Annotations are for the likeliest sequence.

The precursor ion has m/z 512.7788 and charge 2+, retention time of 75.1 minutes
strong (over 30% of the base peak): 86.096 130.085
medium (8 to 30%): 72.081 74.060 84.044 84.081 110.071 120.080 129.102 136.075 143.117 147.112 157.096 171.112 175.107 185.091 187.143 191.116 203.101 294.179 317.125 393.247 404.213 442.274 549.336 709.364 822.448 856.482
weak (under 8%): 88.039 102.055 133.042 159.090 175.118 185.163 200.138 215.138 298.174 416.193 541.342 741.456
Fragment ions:
- V immonium, 72.081
- a1, 74.060
- K-NH3 immonium, 84.081
- L/I immonium, 86.096
- F immonium, 120.080
- y1-H2O, 129.102
- y1-NH3, 130.085
- C(cam) immonium, 133.042
- y1, 147.112
- internal GV, 157.096
- a2, 175.107
- b2-H2O, 185.091
- internal TI-CO, 187.143
- b2, 203.101
- internal TI, 215.138
- y2, 294.179
- b3-H2O, 298.174
- internal C[Carbamidomethyl]GV, 317.125
- y3, 393.247
- internal C[Carbamidomethyl]GVV, 416.193
- y5, 549.336
- y6, 709.364
- y7, 822.448
Putative peptide: TTIC[Carbamidomethyl]GVVFK
Match confidence: very strong
PTMs: carbamidomethylation on C4
Precursor error: +0.7 ppm
Intensity explained: 74%
Bond coverage: 6 of 8
Measured neutral mass: 1023.543 Da
Peptide ends: one end was not made by the enzyme
Order not shown by the fragments: G5-V6

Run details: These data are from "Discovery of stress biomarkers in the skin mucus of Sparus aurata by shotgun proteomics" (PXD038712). This sample is of Sparus aurata origin. Sample conditions: material: skin mucus; treatment: repeated net-handling. Digested with trypsin. Instrument for these spectra: Q Exactive.